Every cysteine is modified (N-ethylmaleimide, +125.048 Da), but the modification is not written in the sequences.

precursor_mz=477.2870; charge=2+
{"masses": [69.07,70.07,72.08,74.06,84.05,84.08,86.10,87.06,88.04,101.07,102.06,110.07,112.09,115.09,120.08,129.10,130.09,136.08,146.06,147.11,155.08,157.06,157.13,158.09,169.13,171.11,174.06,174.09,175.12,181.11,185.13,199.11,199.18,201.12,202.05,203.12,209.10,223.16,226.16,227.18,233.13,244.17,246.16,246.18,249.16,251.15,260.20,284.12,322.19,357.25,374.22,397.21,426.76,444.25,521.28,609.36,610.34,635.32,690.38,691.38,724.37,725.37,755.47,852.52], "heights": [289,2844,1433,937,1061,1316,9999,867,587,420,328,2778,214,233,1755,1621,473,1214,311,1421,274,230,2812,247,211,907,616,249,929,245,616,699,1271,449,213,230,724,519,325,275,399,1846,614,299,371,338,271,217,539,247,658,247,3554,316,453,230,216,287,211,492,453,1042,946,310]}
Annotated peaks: 147.11: y(1), 244.17: y(2), 357.25: y(3), 755.47: y(7), 852.52: y(8), 426.76: y(8)^2+, 199.11: b(2), 129.10: y(1)-18, 130.09: y(1)-17, 226.16: y(2)-18, 74.06: a(1), 171.11: a(2), 155.08: internal PG, 284.12: internal PGE, 397.21: internal PGEL, 609.36: internal PGELVL, 70.07: immonium P, 72.08: immonium V, 84.05: immonium E-18, 84.08: immonium K-17, 86.10: immonium L/I, 102.06: immonium E
Shortlist:
* TPGELVLPK, probability 99%
Modified residues: none
Theoretical neutral mass: 952.5593 Da
Matched intensity: 55%
Bond coverage: 5 of 8
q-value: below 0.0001
Organism: Drosophila melanogaster
Neutral mass: 952.559 Da
Residues whose order the peaks leave open: G3-V6

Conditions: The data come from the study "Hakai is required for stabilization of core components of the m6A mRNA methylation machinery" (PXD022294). The sample analysed here came from Drosophila melanogaster. Experimental condition: strain: S2R+; material: cells; genotype: control knockdown (lacZ dsRNA). Proteins were cut into peptides with trypsin. Tandem mass spectra were obtained on Q Exactive Plus by means of HCD fragmentation.